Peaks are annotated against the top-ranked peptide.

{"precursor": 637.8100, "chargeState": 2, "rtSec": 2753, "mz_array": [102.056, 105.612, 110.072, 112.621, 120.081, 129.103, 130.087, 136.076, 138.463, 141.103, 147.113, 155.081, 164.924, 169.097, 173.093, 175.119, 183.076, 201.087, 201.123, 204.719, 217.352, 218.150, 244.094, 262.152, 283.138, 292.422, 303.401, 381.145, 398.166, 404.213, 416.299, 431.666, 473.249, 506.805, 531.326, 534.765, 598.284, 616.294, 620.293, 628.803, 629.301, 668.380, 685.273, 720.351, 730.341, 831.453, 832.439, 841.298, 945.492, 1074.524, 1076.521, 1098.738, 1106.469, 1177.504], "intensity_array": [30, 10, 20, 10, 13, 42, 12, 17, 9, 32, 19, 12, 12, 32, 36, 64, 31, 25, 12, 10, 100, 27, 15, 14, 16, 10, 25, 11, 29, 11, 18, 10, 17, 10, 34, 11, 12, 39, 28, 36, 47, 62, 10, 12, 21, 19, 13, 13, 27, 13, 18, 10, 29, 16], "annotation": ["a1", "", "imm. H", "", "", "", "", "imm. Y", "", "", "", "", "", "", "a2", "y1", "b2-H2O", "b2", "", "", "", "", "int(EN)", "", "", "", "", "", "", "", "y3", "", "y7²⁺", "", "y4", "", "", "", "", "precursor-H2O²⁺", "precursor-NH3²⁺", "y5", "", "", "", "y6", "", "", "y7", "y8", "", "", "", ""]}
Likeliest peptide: EAENYHDIKR
How sure: 99%
Monoisotopic mass: 1273.6051 Da
Precursor error: +0.3 ppm
Bond coverage: 7 of 9
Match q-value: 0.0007
Peptide ends: one end was not made by the enzyme

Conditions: The sample comes from Homo sapiens. The sample: material: brain tissue; clinical group: idiopathic Parkinson's disease. The protease used was trypsin. Spectra were recorded on Q Exactive HF using HCD fragmentation.